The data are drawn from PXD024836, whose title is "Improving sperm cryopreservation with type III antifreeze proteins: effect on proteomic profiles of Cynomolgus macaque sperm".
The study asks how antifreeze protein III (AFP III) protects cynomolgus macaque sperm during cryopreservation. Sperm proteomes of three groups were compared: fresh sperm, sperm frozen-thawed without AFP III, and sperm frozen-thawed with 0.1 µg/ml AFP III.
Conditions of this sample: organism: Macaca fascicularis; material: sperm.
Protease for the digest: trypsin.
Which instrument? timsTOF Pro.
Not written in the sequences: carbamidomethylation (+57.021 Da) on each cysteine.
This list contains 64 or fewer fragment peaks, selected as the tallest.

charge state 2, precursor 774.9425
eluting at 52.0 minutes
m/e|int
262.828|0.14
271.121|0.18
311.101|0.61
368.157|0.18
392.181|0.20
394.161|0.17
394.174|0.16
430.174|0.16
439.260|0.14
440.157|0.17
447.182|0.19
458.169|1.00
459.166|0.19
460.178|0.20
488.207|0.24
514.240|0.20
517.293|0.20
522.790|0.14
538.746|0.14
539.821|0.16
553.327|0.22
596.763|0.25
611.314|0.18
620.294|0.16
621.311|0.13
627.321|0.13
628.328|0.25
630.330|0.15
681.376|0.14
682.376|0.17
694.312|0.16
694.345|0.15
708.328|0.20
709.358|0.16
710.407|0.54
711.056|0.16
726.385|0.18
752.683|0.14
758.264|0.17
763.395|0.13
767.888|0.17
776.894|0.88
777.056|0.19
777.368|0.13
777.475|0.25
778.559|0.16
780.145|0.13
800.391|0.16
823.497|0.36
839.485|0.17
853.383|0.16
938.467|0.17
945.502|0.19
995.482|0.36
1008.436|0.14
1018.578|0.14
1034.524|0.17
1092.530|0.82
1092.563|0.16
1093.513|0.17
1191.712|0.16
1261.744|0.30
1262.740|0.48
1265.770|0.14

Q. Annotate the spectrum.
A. 710.41 -> y6 | 823.50 -> y7 | 1261.74 -> y11 | 514.24 -> b4 | 627.32 -> b5 | 726.39 -> b6 | 839.49 -> b7 | 517.29 -> b9²⁺ | 271.12 -> b2-NH3 | 709.36 -> b6-NH3

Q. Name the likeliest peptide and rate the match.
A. MRPELVIPPVLER 0.99

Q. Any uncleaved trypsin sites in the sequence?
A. Zero missed sites.